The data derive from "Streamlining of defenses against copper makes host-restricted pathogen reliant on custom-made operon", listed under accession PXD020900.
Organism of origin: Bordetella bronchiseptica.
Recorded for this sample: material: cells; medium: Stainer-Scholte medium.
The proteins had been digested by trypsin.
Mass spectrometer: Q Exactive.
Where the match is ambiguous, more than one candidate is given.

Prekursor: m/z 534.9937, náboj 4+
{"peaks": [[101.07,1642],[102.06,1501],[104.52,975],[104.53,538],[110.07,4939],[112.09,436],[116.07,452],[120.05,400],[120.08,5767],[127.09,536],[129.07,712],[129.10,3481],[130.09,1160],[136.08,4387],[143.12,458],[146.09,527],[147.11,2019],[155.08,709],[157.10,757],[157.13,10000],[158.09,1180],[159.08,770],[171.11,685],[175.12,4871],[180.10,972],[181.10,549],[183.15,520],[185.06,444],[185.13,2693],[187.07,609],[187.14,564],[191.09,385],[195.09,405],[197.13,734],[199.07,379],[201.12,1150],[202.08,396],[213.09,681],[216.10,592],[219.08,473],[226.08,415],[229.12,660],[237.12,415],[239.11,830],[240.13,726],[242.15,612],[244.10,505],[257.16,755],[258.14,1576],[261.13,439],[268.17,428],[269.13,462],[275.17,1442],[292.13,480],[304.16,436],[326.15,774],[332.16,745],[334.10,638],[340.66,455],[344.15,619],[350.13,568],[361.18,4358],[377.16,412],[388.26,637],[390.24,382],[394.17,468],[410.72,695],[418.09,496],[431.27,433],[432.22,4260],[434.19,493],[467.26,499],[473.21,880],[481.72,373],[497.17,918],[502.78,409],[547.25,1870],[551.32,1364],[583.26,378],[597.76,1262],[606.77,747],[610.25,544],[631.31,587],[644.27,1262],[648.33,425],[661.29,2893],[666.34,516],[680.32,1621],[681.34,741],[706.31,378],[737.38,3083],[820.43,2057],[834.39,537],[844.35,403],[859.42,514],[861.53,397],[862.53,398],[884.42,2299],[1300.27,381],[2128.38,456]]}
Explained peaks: 175.12 y1, 304.16 y2, 361.18 y3, 181.10 y3^2, 432.22 y4, 547.25 y5, 661.29 y6, 158.09 y1-NH3, 344.15 y3-NH3, 644.27 y6-NH3, 239.11 b2-H2O, 377.16 b3-NH3, 481.72 b9-H2O^2, 606.77 b11-H2O^2, 101.07 a1, 244.10 DAG internal, 292.13 FGS internal, 326.15 SHT internal, 102.06 imm(E), 110.07 imm(H), 112.09 imm(R-NH3), 120.08 imm(F), 136.08 imm(Y)
Proposed peptide: QQHGFGSHTYSFVNDAGER
Conf.: 0.90
Mods: none | Theoretical neutral mass: 2135.9409 Da | Intensity explained: 39% | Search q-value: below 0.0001 | Protein match: Catalase (katA, P0A324) | Position in protein: 193-211 | Observed mass: 2135.946 Da | Order not shown by the fragments: Q1-V13